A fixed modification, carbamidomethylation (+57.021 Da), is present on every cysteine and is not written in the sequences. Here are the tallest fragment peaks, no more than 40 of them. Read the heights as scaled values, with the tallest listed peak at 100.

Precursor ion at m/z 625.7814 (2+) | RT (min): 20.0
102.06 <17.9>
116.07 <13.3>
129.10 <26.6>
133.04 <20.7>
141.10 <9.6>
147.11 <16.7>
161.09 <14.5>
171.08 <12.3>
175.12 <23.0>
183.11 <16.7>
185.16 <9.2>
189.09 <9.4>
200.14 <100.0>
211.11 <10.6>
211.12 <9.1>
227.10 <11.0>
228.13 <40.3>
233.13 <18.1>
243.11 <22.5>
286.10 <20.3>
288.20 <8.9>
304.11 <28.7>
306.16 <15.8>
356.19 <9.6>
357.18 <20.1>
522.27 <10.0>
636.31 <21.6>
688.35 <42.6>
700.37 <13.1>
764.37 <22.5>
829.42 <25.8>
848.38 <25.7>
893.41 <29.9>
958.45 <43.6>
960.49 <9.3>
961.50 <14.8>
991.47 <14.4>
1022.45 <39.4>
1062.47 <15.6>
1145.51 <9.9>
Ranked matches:
1) STDVCPTVDEK (firm)
Modified residues: only the fixed ones; Molecular formula: C50H83N13O22S; Cleavages seen: 5 of 10; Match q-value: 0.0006; Protein match: GTPase-activating protein and VPS9 domain-containing protein 1-like (LOC116290189, A0A6P8HDB2); Position in protein: 1145-1155; Precursor neutral mass: 1249.548 Da
Peaks accounted for: 102.06 -> imm. E; 129.10 -> y1-H2O; 133.04 -> imm. C(cam); 147.11 -> y1; 161.09 -> a2; 171.08 -> b2-H2O; 189.09 -> b2; 286.10 -> b3-H2O; 304.11 -> b3; 688.35 -> y6; 848.38 -> y7; 1062.47 -> y9; 1145.51 -> y10-H2O

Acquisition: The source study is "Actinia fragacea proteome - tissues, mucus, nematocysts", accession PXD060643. Sample from Actinia fragacea. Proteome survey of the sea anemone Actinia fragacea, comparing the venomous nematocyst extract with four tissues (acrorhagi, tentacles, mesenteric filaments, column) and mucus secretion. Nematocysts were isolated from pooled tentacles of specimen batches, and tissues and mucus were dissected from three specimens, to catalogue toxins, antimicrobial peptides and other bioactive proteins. Recorded for this sample: material: nematocysts; extract: SDT buffer protein extract, trypsin digest. enzyme=trypsin. Analysis was carried out on Q Exactive HF.